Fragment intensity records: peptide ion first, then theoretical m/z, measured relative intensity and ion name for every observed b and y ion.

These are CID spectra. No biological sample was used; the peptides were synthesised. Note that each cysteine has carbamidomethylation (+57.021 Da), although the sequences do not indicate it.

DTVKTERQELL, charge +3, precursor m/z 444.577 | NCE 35
132.102	6 y1
217.082	6 b2
222.626	1 b4++
245.186	4 y2
273.150	1 b5++
316.150	2 b3
329.698	2 y5++
337.671	1 b6++
374.229	1 y3
394.219	1 y6++
415.722	1 b7++
444.245	1 b4
479.751	1 b8++
502.287	1 y4
508.790	4 y8++
544.273	30 b9++
545.293	5 b5
558.325	26 y9++
600.815	100 b10++
608.848	1 y10++
658.388	1 y5
674.336	1 b6
787.431	1 y6
830.437	1 b7
888.479	1 y7

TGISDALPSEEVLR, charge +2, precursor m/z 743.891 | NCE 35
272.160	1 b3
288.203	1 y2
359.193	1 b4
387.271	2 y3
415.224	1 y7++
471.766	1 y8++
474.219	3 b5
507.285	1 y9++
516.314	3 y4
545.257	7 b6
608.314	1 y11++
645.357	2 y5
658.341	27 b7
664.856	1 y12++
693.367	1 y13++
732.389	2 y6
755.393	1 b8
829.441	100 y7
842.425	1 b9
942.525	17 y8
971.468	2 b10
1013.563	7 y9
1100.511	1 b11
1128.589	4 y10
1199.579	1 b12
1215.622	7 y11
1312.663	1 b13
1328.706	1 y12

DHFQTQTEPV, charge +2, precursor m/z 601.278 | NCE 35
215.139	39 y2
253.093	1 b2
315.138	1 b5++
344.182	2 y3
400.162	1 b3
429.691	1 b7++
445.229	3 y4
494.212	2 b8++
528.220	4 b4
542.738	14 b9++
543.764	6 y9++
573.288	3 y5
629.268	2 b5
674.336	3 y6
757.326	7 b6
802.394	1 y7
858.374	7 b7
949.463	1 y8
987.417	100 b8
1084.469	1 b9

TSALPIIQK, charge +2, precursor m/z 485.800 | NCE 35
147.113	2 y1
189.087	13 b2
251.173	1 y4++
260.124	22 b3
275.171	2 y2
299.700	3 y5++
356.242	1 y6++
373.208	39 b4
388.255	2 y3
391.760	5 y7++
435.276	3 y8++
470.261	2 b5
501.340	1 y4
583.345	2 b6
598.392	100 y5
696.429	2 b7
711.476	17 y6
782.513	41 y7
824.488	6 b8
869.545	1 y8

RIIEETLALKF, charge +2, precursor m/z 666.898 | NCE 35
270.192	1 b2
294.181	13 y2
296.197	1 y5++
321.184	1 b5++
371.708	2 b6++
383.277	1 b3
407.265	5 y3
411.242	1 y7++
428.250	4 b7++
463.769	5 b8++
475.763	1 y8++
478.302	3 y4
512.319	5 b4
520.311	5 b9++
532.305	1 y9++
584.358	9 b10++
588.847	1 y10++
591.386	1 y5
641.362	6 b5
692.434	3 y6
742.409	6 b6
821.477	2 y7
855.493	14 b7
926.531	51 b8
950.519	1 y8
1039.615	100 b9
1063.603	1 y9
1167.710	3 b10
1176.688	1 y10

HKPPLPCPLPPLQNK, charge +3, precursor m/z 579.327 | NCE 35
195.111	1 y3++
261.156	3 y2
266.161	5 b2
287.179	2 b5++
300.179	2 y5++
335.705	2 b6++
348.706	17 y6++
363.214	1 b3
389.214	1 y3
405.248	1 y7++
415.721	34 b7++
453.774	12 y8++
460.267	1 b4
464.247	9 b8++
502.298	2 y4
520.789	58 b9++
533.789	2 y9++
569.315	10 b10++
573.351	16 b5
582.316	1 y10++
599.351	7 y5
617.842	1 b11++
638.858	1 y11++
670.404	2 b6
674.384	9 b12++
687.384	1 y12++
696.404	100 y6
735.911	38 y13++
738.413	14 b13++
795.435	6 b14++
799.958	7 y14++
809.488	3 y7
830.434	11 b7
906.541	53 y8
927.487	1 b8
1040.571	5 b9
1066.571	2 y9
1163.624	2 y10
1276.708	1 y11

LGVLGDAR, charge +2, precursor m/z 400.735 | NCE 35
171.113	11 b2
175.119	15 y1
246.156	24 y2
266.148	1 y5++
270.181	46 b3
315.682	19 y6++
344.193	6 y7++
361.183	12 y3
383.265	79 b4
418.204	100 y4
440.287	5 b5
531.289	79 y5
555.314	9 b6
626.351	2 b7
630.357	15 y6
687.378	16 y7

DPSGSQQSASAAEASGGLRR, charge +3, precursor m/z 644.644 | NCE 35
213.087	4 b2
251.166	1 y4++
279.677	1 y5++
300.119	9 b3
323.193	1 y6++
331.220	1 y2
357.140	4 b4
358.712	4 y7++
423.233	2 y8++
444.173	8 b5
444.304	8 y3
458.752	5 y9++
494.270	5 y10++
501.326	3 y4
537.786	18 y11++
558.347	7 y5
572.231	11 b6
573.305	15 y12++
616.821	52 y13++
645.379	1 y6
680.850	40 y14++
700.290	7 b7
716.416	2 y7
744.879	38 y15++
787.322	3 b8
788.395	40 y16++
816.906	100 y17++
845.459	2 y8
858.359	3 b9
860.422	70 y18++
879.406	4 b19++
908.948	1 y19++
916.496	2 y9
945.391	2 b10
987.533	2 y10
1016.428	1 b11
1074.565	1 y11
1087.465	1 b12
1145.602	1 y12
1216.508	1 b13
1232.634	1 y13
1287.545	1 b14
1374.577	1 b15

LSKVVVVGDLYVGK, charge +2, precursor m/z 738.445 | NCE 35
303.203	6 y3
329.218	12 b3
363.250	1 b7++
376.203	3 y7++
391.760	1 b8++
428.287	35 b4
449.274	1 b9++
466.266	10 y4
475.271	1 y9++
524.805	2 y10++
527.355	31 b5
574.340	3 y11++
579.350	24 y5
587.348	4 b11++
626.424	37 b6
638.387	40 y12++
665.392	4 b13++
681.903	14 y13++
694.377	17 y6
725.492	50 b7
751.398	76 y7
782.513	12 b8
850.467	59 y8
897.540	13 b9
949.535	79 y9
1010.624	12 b10
1048.604	100 y10
1147.672	42 y11
1173.688	11 b11
1272.756	19 b12
1275.767	1 y12
1329.778	5 b13

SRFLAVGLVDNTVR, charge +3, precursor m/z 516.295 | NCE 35
175.119	6 y1
188.121	1 y3++
244.140	1 b2
245.143	1 y4++
274.187	5 y2
288.169	1 b5++
302.656	2 y5++
337.703	5 b6++
352.190	27 y6++
366.214	6 b7++
375.235	4 y3
391.209	1 b3
408.732	31 y7++
422.756	78 b8++
437.243	18 y8++
472.290	100 b9++
486.777	4 y9++
489.278	20 y4
504.293	18 b4
522.296	1 y10++
529.803	14 b10++
575.330	7 b5
604.305	90 y5
637.349	12 b12++
652.372	3 y12++
674.398	17 b6
686.883	14 b13++
703.373	40 y6
730.423	1 y13++
731.420	7 b7
816.457	4 y7
844.504	28 b8
873.479	4 y8
943.572	1 b9
1043.584	1 y10
1058.599	1 b10